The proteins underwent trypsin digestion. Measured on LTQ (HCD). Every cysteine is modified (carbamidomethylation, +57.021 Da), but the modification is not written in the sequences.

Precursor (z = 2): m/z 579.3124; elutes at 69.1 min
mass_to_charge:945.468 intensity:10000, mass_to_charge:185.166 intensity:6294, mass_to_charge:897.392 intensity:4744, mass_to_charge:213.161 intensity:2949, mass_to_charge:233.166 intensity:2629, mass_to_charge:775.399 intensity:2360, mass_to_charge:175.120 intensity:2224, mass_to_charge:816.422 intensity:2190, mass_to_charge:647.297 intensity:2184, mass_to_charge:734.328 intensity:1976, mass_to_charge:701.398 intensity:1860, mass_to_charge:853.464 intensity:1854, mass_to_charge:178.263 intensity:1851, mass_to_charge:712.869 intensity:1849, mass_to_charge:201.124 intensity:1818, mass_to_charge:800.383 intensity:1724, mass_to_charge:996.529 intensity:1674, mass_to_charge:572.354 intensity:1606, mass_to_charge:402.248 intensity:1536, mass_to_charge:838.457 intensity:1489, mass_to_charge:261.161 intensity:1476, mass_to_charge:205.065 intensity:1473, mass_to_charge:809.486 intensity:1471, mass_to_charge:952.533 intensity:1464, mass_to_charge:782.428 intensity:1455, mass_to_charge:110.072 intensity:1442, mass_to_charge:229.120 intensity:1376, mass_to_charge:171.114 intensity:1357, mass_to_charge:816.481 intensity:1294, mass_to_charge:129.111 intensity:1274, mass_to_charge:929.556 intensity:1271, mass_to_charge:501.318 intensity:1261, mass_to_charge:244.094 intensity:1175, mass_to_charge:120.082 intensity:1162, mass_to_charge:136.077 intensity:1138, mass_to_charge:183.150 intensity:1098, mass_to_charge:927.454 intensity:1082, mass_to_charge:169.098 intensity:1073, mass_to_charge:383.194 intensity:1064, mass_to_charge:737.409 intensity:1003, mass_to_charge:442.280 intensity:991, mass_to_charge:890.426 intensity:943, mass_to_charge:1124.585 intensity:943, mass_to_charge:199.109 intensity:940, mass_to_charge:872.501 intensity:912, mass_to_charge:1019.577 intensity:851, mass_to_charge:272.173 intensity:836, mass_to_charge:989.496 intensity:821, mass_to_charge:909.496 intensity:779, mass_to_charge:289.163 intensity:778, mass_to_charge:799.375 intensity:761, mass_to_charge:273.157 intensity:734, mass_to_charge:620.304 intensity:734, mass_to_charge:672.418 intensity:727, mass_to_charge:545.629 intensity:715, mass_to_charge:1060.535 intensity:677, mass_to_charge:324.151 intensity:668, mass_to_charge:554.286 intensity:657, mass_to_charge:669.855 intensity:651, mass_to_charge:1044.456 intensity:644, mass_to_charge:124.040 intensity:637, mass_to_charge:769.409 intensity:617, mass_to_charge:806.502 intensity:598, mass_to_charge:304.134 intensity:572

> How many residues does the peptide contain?
It has 10 residues.

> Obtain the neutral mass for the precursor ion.
M = (m/z − 1.00728) × 2 = 1156.610 Da.

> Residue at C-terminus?
Arginine, symbol R.

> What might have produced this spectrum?
LVEDEAVINR, 99%

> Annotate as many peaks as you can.
y1 (175.120), a2 (185.166), b2 (213.161), y2 (289.163), y3 (402.248), y4 (501.318), y5 (572.354), y6 (701.398), y7 (816.422), y8-H2O (927.454), y8 (945.468)

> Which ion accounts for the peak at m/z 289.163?
The peak at m/z 289.163 is y2: the last 2 residues (NR), charge 1+.

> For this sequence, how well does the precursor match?
Computed m/z 579.3117, giving +1.2 ppm error.

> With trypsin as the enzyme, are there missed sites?
Missed cleavages: none.